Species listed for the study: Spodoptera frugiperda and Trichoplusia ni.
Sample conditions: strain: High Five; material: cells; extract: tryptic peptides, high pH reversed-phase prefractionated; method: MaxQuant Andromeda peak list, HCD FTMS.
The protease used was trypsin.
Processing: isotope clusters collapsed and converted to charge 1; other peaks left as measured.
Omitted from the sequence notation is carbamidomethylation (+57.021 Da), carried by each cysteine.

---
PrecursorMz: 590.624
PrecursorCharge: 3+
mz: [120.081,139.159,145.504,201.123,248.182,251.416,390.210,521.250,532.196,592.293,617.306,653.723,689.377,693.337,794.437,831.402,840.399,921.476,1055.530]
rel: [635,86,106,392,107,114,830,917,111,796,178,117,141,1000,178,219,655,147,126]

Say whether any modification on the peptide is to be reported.
The answer is no.

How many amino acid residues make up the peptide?
Residues: 17.

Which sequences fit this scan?
VTVADMVDVFTAMGTGR
Confidence: near certain, 99%

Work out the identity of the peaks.
120.081 imm F | 201.123 b2 | 390.210 y4 | 521.250 y5 | 592.293 y6 | 617.306 b6 | 693.337 y7 | 831.402 b8 | 840.399 y8 | 921.476 y9-H2O

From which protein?
Interferon-inducible double-stranded RNA-dependent protein kinase activator A homolog isoform X1 (LOC113498572, A0A7E5W1E9, Trichoplusia ni), residues 117 to 133.

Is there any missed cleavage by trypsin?
No missed cleavages.

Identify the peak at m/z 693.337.
The ion y7 accounts for m/z 693.337: the last 7 residues (TAMGTGR), charge 1+.

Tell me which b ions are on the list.
b2, b6 and b8.